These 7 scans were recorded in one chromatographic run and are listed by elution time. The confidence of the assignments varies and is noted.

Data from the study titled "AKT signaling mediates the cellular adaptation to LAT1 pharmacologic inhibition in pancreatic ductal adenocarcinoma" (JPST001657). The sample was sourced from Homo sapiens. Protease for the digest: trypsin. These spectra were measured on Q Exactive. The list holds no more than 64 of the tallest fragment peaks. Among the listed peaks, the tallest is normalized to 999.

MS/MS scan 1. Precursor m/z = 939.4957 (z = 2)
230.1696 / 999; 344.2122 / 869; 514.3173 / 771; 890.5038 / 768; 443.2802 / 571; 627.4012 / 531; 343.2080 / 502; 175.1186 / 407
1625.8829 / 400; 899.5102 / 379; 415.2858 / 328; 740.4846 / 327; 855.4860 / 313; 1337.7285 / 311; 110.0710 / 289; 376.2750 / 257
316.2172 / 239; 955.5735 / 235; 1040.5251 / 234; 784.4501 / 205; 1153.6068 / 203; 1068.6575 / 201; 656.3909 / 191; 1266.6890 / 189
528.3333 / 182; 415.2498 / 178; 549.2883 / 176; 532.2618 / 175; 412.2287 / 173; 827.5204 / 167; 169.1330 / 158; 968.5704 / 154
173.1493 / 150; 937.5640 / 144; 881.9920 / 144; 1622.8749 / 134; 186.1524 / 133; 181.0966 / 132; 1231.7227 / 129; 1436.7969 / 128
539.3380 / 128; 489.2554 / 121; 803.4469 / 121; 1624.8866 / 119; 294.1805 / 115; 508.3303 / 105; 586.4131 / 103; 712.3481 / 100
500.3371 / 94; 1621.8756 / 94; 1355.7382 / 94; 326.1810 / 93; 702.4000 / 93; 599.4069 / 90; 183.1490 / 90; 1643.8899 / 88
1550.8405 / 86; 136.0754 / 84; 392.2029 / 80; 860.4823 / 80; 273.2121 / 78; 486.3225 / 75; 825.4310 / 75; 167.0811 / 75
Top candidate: [TMT6plex]-NVALLSQLYHS[Phospho]PAR
Estimated probability: 0.99
Measured neutral mass: 1876.977 Da
Labelled peaks:
mz,ion
230.1696,cleaved tag
344.2122,b(1)
514.3173,b(3)
890.5038,parent-H3PO4^2+
443.2802,b(2)
627.4012,b(4)
343.2080,y(3)
175.1186,y(1)
415.2858,a(2)
740.4846,b(5)
1337.7285,y(12)-H3PO4
110.0710,Imm-H
316.2172,a(1)
955.5735,b(7)
1040.5251,y(9)-H3PO4
1153.6068,y(10)-H3PO4
1068.6575,b(8)
1266.6890,y(11)-H3PO4
549.2883,y(5)-H3PO4
412.2287,y(4)-H3PO4
827.5204,b(6)
937.5640,b(7)-H2O
1231.7227,b(9)
1436.7969,y(13)-H3PO4
803.4469,b(13)-H3PO4^2+
712.3481,y(6)-H3PO4
326.1810,y(3)-NH3
599.4069,a(4)
136.0754,Imm-Y
486.3225,a(3)
825.4310,y(7)-H3PO4

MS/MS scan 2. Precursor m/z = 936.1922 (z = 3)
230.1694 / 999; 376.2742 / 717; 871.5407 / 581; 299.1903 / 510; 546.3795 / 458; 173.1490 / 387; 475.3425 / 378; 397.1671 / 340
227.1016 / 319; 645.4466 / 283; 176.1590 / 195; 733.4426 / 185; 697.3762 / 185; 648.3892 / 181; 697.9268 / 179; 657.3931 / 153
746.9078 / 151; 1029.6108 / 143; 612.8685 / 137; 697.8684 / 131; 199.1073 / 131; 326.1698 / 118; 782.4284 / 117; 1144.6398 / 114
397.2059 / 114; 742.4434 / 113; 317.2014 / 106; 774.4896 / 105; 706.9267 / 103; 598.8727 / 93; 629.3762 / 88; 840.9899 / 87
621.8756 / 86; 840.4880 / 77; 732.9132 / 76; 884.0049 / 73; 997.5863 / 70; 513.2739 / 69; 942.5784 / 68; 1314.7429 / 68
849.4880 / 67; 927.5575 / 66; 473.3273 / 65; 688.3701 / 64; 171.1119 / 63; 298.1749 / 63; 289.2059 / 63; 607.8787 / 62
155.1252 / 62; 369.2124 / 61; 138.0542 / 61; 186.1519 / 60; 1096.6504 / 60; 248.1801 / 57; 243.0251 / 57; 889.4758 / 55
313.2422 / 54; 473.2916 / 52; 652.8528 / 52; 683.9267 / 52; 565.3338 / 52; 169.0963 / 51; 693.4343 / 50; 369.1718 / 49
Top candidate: [TMT6plex]-S[Phospho]PSSK[TMT6plex]PSLAVAVDSAPEVAVK[TMT6plex]
Estimated probability: 0.95
Measured neutral mass: 2805.555 Da
Labelled peaks:
mz,ion
230.1694,cleaved tag
376.2742,y(1)
871.5407,y(6)
546.3795,y(3)
475.3425,y(2)
397.1671,b(1)
227.1016,PE internal
645.4466,y(4)
733.4426,b(11)-H3PO4^2+
697.3762,b(9)^2+
648.3892,b(9)-H3PO4^2+
697.9268,b(10)-H3PO4^2+
746.9078,b(10)^2+
1029.6108,y(8)
612.8685,b(8)-H3PO4^2+
199.1073,PE-CO internal
326.1698,PEV internal
782.4284,b(11)^2+
1144.6398,y(9)
397.2059,APEV internal
774.4896,y(5)
629.3762,PSSK[TMT6plex] internal
840.9899,b(13)-H3PO4^2+ iso1
840.4880,b(13)-H3PO4^2+
884.0049,b(14)-H3PO4^2+
513.2739,b(5)^2+
942.5784,y(7)
1314.7429,y(11)
927.5575,b(5)-H3PO4
688.3701,b(9)-H2O^2+
171.1119,AV internal
298.1749,PSL internal
369.2124,PSLA internal
889.4758,b(13)^2+
652.8528,b(8)-H2O^2+
169.0963,AP internal
369.1718,a(1)

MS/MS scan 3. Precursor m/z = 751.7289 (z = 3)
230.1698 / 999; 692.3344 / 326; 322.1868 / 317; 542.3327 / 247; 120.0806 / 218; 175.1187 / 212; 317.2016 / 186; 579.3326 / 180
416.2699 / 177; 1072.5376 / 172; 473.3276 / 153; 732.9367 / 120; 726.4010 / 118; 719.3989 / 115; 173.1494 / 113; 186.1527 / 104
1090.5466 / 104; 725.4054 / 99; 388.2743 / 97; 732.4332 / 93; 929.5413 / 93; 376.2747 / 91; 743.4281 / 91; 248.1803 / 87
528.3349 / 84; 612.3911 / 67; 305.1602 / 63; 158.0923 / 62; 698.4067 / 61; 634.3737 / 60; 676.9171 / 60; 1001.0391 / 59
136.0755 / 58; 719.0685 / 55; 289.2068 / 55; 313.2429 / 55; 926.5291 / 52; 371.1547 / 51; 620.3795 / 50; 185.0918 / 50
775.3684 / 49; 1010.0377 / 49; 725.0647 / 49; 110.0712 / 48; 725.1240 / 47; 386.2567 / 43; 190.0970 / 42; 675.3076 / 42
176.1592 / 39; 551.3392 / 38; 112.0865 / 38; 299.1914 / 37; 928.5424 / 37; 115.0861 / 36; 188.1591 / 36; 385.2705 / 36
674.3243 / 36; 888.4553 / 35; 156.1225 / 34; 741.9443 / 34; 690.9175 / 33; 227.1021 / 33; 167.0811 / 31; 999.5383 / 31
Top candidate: [TMT6plex]-SVYFK[TMT6plex]PSLT[Phospho]PSGEFR
Estimated probability: 0.99
Measured neutral mass: 2252.165 Da
Labelled peaks:
mz,ion
230.1698,cleaved tag
692.3344,y(6)
322.1868,y(2)
542.3327,b(5)^2+
120.0806,Imm-F
175.1187,y(1)
317.2016,b(1)
579.3326,b(3)
416.2699,b(2)
1072.5376,y(10)-H3PO4
732.9367,b(9)-H3PO4^2+ iso1
726.4010,b(4)
719.3989,parent-H3PO4^3+ iso1
388.2743,a(2)
732.4332,b(9)-H3PO4^2+
305.1602,y(2)-NH3
158.0923,y(1)-NH3
698.4067,a(4)
634.3737,b(7)^2+
136.0755,Imm-Y
719.0685,parent-H3PO4^3+
289.2068,a(1)
371.1547,PSGE internal
185.0918,PS internal
775.3684,y(7)-H3PO4
675.3076,y(6)-NH3
551.3392,a(3)
112.0865,Imm-R-NH3
674.3243,y(6)-H2O
888.4553,y(8)-H3PO4
690.9175,b(8)^2+
167.0811,PS-H2O internal

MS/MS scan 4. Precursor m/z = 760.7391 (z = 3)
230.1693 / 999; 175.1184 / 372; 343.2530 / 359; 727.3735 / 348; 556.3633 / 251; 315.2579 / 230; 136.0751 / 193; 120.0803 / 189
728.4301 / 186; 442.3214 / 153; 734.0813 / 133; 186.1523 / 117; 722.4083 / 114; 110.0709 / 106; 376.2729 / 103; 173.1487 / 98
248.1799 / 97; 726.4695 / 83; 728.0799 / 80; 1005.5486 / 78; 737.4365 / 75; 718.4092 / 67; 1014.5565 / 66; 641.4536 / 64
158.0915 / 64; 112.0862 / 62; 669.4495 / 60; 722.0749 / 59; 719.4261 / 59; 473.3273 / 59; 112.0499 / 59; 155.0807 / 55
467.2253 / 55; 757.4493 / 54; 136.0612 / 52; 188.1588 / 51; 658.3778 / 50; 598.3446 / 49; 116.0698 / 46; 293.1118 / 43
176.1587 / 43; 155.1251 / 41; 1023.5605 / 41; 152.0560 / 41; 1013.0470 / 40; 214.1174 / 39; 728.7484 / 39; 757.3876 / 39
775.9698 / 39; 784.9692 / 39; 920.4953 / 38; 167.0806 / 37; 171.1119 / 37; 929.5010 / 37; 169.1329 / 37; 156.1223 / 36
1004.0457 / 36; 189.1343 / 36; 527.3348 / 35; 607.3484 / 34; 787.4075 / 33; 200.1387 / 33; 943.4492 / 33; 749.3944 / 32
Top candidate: [TMT6plex]-IVNLGS[Phospho]SK[TMT6plex]TDLFYER
Estimated probability: 0.50
Other contenders: [TMT6plex]-IVNLGSS[Phospho]K[TMT6plex]TDLFYER, probability 0.45
Measured neutral mass: 2279.195 Da
Labelled peaks (top candidate):
mz,ion
230.1693,cleaved tag
175.1184,y(1)
343.2530,b(1)
727.3735,y(5)
556.3633,b(3)
315.2579,a(1)
136.0751,Imm-Y
120.0803,Imm-F
728.4301,b(10)-H3PO4^2+
442.3214,b(2)
726.4695,b(5)
728.0799,parent-H3PO4^3+
641.4536,a(4)
158.0915,y(1)-NH3
112.0862,Imm-R-NH3
669.4495,b(4)
467.2253,y(3)
293.1118,YE internal
214.1174,VN internal
757.3876,y(11)-H3PO4^2+
784.9692,b(11)-H3PO4^2+
920.4953,y(14)-H3PO4^2+
171.1119,LG internal
943.4492,y(7)

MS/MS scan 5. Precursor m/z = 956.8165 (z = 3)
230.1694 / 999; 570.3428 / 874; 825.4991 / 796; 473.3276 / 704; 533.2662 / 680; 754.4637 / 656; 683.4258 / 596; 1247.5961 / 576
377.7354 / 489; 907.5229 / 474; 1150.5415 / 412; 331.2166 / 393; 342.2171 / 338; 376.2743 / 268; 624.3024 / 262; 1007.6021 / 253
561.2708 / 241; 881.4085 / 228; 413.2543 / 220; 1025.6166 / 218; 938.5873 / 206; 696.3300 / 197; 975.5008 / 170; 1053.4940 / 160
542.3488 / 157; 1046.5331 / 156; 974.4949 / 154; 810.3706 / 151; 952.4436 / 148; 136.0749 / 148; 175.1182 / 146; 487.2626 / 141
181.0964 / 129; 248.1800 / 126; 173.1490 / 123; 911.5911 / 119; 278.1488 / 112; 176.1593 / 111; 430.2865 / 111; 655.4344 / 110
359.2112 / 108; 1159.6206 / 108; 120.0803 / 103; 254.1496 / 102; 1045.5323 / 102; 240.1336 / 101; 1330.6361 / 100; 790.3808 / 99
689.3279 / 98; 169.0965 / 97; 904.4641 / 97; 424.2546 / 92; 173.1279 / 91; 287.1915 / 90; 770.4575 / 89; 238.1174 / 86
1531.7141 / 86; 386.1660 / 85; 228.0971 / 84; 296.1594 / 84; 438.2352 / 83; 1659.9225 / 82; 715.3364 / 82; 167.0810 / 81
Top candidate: [TMT6plex]-TPAALAALSLTGSGT[Phospho]PPTAANYPSSSR
Estimated probability: 0.80
Other contenders: [TMT6plex]-TPAALAALSLTGS[Phospho]GTPPTAANYPSSSR, probability 0.10; [TMT6plex]-TPAALAALSLT[Phospho]GSGTPPTAANYPSSSR, probability 0.10
Measured neutral mass: 2867.428 Da
Labelled peaks (top candidate):
mz,ion
230.1694,cleaved tag
570.3428,b(4)
825.4991,b(7)
533.2662,y(5)
754.4637,b(6)
683.4258,b(5)
1247.5961,y(12)
1150.5415,y(11)
331.2166,b(1)
624.3024,y(12)^2+
1007.6021,b(9)-H2O
881.4085,y(8)
1025.6166,b(9)
938.5873,b(8)
696.3300,y(6)
1053.4940,y(10)
542.3488,a(4)
810.3706,y(7)
952.4436,y(9)
136.0749,Imm-Y
175.1182,y(1)
278.1488,PPT-H2O internal
655.4344,a(5)
240.1336,PAA internal
1330.6361,y(13)-H3PO4
169.0965,PA internal
424.2546,PAALA internal
1531.7141,y(16)-H3PO4
296.1594,PPT internal
438.2352,PPTAA internal

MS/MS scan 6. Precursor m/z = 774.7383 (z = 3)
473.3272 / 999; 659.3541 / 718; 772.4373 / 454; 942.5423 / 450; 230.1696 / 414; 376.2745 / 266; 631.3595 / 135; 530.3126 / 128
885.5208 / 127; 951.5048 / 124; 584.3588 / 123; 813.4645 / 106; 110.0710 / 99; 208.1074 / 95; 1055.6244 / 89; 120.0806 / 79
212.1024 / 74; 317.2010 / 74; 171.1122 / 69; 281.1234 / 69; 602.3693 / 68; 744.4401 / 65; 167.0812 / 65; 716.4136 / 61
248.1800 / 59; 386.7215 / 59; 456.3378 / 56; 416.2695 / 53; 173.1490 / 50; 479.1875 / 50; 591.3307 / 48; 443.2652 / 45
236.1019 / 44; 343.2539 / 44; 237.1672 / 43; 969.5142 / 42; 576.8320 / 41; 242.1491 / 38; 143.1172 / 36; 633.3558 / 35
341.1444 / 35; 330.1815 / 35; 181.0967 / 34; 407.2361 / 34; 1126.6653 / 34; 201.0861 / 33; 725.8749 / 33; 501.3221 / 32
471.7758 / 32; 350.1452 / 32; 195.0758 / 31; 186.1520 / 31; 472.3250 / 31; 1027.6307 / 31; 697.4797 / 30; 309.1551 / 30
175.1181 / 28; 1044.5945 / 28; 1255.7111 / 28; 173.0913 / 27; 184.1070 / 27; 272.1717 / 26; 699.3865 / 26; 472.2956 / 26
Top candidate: [TMT6plex]-SVNEILGLAESS[Phospho]PNEPK[TMT6plex]
Estimated probability: 0.75
Other contenders: [TMT6plex]-SVNEILGLAES[Phospho]SPNEPK[TMT6plex], probability 0.20
Measured neutral mass: 2321.193 Da
Labelled peaks (top candidate):
mz,ion
473.3272,y(2)
659.3541,b(4)
772.4373,b(5)
942.5423,b(7)
230.1696,cleaved tag
376.2745,y(1)
631.3595,a(4)
530.3126,b(3)
885.5208,b(6)
584.3588,y(3)-H2O
813.4645,y(5)
1055.6244,b(8)
212.1024,PN internal
317.2010,b(1)
171.1122,LG internal
602.3693,y(3)
744.4401,a(5)
716.4136,y(4)
416.2695,b(2)
237.1672,y(2)^2+
969.5142,y(7)-H3PO4
242.1491,GLA internal
143.1172,LG-CO internal
341.1444,PNE internal
407.2361,y(5)^2+
1126.6653,b(9)
201.0861,AE internal
1027.6307,a(8)
1255.7111,b(10)
173.0913,AE-CO internal
184.1070,PN-CO internal
699.3865,y(4)-NH3

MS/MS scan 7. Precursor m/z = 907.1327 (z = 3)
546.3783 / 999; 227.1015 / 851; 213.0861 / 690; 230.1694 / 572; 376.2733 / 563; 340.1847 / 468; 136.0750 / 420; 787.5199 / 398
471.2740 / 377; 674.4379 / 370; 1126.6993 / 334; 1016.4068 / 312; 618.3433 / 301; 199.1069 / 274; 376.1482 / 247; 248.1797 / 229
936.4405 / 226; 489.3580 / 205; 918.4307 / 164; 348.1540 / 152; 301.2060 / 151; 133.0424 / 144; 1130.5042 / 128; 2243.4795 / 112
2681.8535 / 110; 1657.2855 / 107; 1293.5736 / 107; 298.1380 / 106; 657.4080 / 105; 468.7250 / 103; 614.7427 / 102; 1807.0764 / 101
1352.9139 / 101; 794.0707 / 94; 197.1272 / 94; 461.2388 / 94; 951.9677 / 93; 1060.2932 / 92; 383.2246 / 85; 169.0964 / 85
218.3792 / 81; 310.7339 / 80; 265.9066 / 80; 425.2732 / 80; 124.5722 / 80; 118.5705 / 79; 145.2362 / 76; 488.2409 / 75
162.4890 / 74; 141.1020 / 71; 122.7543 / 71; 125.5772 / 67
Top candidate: [TMT6plex]-AST[Phospho]FC[Carbamidomethyl]GTPDYIAPEILQGLK[TMT6plex]
Estimated probability: 0.55
Other contenders: [TMT6plex]-AS[Phospho]TFC[Carbamidomethyl]GTPDYIAPEILQGLK[TMT6plex], probability 0.40
Measured neutral mass: 2718.376 Da
Labelled peaks (top candidate):
mz,ion
546.3783,y(3)
227.1015,PE internal
213.0861,PD internal
230.1694,cleaved tag
376.2733,y(1)
340.1847,PEI internal
136.0750,Imm-Y
787.5199,y(5)
471.2740,b(3)-H3PO4
674.4379,y(4)
1126.6993,y(8)
1016.4068,b(7)-H2O
618.3433,b(4)-H3PO4
199.1069,TP internal
376.1482,PDY internal
936.4405,b(7)-H3PO4
489.3580,y(2)
301.2060,b(1)
133.0424,Imm-C(cam)
298.1380,APE internal
657.4080,y(4)-NH3
169.0964,AP internal
141.1020,AP-CO internal